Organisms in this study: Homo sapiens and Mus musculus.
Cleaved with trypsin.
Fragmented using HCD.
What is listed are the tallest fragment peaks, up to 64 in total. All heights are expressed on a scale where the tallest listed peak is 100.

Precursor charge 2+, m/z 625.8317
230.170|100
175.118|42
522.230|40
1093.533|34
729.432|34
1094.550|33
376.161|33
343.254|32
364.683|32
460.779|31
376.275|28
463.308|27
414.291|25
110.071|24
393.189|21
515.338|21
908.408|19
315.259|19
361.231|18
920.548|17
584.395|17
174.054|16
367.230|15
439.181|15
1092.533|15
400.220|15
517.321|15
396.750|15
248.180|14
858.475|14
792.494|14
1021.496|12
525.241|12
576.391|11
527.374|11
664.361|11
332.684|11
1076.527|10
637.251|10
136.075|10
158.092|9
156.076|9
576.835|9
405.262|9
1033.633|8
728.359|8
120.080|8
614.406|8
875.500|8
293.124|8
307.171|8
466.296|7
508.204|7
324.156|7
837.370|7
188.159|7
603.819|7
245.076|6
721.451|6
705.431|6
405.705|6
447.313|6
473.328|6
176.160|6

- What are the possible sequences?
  {"[TMT6plex]-LATVDEW[Dioxidation]R": "90%"}

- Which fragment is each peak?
  y1 at 175.118, y2 at 393.189, y3 at 522.230, y4 at 637.251, y6 at 837.370, y7 at 908.408, b1 at 343.254, b2 at 414.291, b3 at 515.338, b4 at 614.406, b5 at 729.432, b6 at 858.475, y1-17 at 158.092, y2-17 at 376.161, a1 at 315.259, intact tag at 230.170

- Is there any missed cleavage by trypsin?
  None were missed.

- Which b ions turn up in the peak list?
  b1, b2, b3, b4, b5 and b6.

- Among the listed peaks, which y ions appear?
  y1, y2, y3, y4, y6 and y7.